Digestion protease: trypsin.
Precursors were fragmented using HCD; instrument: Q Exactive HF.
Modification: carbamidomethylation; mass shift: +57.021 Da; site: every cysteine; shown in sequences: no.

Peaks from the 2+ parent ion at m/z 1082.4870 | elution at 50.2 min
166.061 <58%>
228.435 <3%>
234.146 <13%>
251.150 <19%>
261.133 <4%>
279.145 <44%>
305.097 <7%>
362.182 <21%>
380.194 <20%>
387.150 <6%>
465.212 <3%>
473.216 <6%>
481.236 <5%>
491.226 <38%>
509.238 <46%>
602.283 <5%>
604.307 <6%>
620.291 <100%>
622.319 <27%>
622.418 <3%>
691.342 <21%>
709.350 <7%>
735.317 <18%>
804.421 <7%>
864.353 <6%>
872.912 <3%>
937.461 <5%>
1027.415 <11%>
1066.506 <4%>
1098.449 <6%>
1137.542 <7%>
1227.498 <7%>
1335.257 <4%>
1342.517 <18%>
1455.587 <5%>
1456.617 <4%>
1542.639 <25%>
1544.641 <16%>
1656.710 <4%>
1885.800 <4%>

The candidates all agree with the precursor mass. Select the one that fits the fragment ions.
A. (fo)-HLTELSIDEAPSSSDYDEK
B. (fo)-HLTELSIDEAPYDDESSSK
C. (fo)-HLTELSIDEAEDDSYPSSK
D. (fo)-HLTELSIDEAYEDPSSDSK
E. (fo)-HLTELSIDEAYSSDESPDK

It is D, (fo)-HLTELSIDEAYEDPSSDSK.

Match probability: 90%
Fragment matches: {"b1+": 166.061, "y2+": 234.146, "a2+": 251.150, "b2-H2O+": 261.133, "b2+": 279.145, "b3-H2O+": 362.182, "b3+": 380.194, "DPSS internal": 387.150, "a4+": 481.236, "b4-H2O+": 491.226, "b4+": 509.238, "y6-H2O+": 602.283, "b5-H2O+": 604.307, "y6+": 620.291, "b5+": 622.319, "b6-H2O+": 691.342, "b6+": 709.350, "y7+": 735.317, "b7-H2O+": 804.421, "y8+": 864.353, "b8+": 937.461, "y9+": 1027.415, "b9+": 1066.506, "y10+": 1098.449, "b10+": 1137.542, "y11+": 1227.498, "y12+": 1342.517, "y13+": 1455.587, "y14+": 1542.639, "y17+": 1885.800}